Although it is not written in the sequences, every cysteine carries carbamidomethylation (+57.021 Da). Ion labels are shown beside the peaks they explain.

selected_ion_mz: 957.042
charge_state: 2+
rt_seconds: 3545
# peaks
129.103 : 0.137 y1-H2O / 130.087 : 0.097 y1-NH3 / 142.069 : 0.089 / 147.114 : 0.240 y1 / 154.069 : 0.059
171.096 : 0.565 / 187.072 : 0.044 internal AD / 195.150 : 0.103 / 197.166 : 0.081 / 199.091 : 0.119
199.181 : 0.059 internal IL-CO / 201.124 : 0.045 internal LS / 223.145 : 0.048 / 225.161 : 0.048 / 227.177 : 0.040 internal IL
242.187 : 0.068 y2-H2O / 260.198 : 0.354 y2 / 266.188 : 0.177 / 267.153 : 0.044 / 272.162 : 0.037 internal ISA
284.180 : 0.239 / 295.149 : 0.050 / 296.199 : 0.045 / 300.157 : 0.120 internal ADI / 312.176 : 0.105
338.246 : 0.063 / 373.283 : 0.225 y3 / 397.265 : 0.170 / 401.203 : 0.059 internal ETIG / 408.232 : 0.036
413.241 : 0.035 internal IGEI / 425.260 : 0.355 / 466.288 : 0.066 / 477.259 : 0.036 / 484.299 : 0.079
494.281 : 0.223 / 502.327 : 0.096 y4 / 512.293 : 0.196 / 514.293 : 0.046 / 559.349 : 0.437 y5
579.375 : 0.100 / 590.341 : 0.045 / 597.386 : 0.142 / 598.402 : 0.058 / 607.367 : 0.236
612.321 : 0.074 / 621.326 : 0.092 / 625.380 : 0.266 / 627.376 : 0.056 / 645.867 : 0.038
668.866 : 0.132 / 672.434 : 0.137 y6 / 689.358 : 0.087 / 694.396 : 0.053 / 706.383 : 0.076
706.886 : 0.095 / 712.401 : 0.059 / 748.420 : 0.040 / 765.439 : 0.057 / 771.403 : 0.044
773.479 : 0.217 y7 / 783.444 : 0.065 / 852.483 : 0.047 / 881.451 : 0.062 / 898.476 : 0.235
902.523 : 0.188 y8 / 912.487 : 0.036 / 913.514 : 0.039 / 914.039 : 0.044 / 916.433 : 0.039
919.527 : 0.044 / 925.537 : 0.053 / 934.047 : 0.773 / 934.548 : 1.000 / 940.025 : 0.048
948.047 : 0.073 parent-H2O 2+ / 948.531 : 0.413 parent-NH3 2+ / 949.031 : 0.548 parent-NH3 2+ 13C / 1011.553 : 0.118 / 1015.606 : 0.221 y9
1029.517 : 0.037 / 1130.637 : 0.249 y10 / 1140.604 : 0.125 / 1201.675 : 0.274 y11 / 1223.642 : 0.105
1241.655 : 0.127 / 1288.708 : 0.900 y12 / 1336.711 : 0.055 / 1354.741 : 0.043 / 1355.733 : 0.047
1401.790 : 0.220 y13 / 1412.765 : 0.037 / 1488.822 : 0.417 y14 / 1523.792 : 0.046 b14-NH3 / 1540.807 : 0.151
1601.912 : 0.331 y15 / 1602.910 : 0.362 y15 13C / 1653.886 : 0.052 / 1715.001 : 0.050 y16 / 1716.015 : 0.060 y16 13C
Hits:
1) (ac)-RILSISADIETIGEILK [90%]
Mods: acetylation on the N-terminus
Elemental formula: C85H149N21O28
Calculated monoisotopic mass: 1912.0881 Da
Species: Homo sapiens

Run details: Biological source: Homo sapiens. How were the ions fragmented? By HCD.